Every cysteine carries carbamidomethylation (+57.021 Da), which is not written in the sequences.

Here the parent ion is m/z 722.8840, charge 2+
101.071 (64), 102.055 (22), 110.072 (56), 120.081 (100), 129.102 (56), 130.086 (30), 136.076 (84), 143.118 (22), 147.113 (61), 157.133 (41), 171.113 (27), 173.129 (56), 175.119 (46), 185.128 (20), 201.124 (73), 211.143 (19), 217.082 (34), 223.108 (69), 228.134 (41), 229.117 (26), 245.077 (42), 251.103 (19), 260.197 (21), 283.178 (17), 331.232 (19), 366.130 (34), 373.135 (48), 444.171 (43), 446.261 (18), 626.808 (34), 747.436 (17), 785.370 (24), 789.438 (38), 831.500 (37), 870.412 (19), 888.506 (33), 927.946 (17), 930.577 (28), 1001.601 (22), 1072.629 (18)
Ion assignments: 147.113 is y1, 260.197 is y2, 331.232 is y3, 446.261 is y4, 789.438 is y7, 888.506 is y8, 1001.601 is y9, 1072.629 is y10, 245.077 is b2, 373.135 is b3, 444.171 is b4, 129.102 is y1-H2O, 130.086 is y1-NH3, 217.082 is a2, 101.071 is Q immonium, 102.055 is E immonium
Putative peptide: DEQALVTEIDALK
Confidence: very high
Alternative assignments: n/a
Modified residues: none
Formula: C62H105N15O24
Precursor mass error: +5.4 ppm
Share of listed intensity explained: 38%
Bonds covered: 9 of 12
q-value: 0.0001
Source protein: Lebercilin domain-containing protein (CELE_F18H3.4, Q19580)
Protein positions: 128-140
Species: Caenorhabditis elegans
Residues whose order the peaks leave open: D1-E2, T7-I9

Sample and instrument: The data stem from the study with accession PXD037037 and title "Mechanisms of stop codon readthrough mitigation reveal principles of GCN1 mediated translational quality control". Organisms in this study: Caenorhabditis elegans and Homo sapiens. For digestion, trypsin was used. The measurements used Q Exactive HF as the mass spectrometer and HCD for fragmentation.